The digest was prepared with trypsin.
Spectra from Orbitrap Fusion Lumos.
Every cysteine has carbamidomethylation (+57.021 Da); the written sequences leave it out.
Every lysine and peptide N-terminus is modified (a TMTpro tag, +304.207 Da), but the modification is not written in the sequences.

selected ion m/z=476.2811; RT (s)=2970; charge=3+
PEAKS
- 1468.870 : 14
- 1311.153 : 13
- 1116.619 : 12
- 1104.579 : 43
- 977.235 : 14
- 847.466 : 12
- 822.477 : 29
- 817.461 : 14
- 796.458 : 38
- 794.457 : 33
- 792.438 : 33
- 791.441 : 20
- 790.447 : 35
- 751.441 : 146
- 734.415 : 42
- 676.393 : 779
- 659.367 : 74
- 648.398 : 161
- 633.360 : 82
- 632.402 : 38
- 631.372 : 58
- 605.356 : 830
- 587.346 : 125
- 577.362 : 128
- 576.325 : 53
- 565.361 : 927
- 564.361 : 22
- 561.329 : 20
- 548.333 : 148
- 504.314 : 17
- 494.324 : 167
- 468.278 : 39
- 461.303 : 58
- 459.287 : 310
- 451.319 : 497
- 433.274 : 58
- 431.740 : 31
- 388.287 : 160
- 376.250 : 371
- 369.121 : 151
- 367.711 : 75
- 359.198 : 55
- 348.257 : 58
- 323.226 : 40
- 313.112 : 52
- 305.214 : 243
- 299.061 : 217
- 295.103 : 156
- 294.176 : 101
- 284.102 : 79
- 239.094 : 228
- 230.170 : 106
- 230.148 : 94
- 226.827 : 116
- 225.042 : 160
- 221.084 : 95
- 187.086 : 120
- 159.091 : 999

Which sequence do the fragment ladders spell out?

Precursor m/z = 476.2811, charge = 3+, neutral mass = 1425.821 Da.

Stepping through the y ions from the C-terminus, beginning from water plus a proton (19.018):
y1 451.319: +432.301 = K(+304.21)
y2 565.361: +114.042 = N
y3 751.441: +186.080 = W
y4 822.477: +71.036 = A
Intact peptide (MH+) less the final y ion: 604.35 = a gap that this step does not resolve

b-ion ladder, read starting at the N-terminus, from a single proton (1.007):
b1 376.250: +375.243 = A with the terminal +304.21
b3 605.356: +229.106 = possibly Q + T (order not shown)
b4 676.393: +71.037 = A
Last b -> MH+ - H2O (whole peptide): 732.43 = a gap that this step does not resolve

That gives A{229.106}AWNK; these steps do not settle the rest.

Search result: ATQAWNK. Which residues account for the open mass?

TQ weighs 229.106, for the gap of 229.106.
Peptide mass: 1425.823 Da (calculated).

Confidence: 98%
Ions assigned: y1 at 451.319; y2 at 565.361; y3 at 751.441; y4 at 822.477; b1 at 376.250; b3 at 605.356; b4 at 676.393; y2-17 at 548.333; y3-17 at 734.415; y3-17^2 at 367.711; b2-18 at 459.287; b3-18 at 587.346; b4-17 at 659.367; a1 at 348.257; a3 at 577.362; a4 at 648.398; imm(W) at 159.091; tag ion at 305.214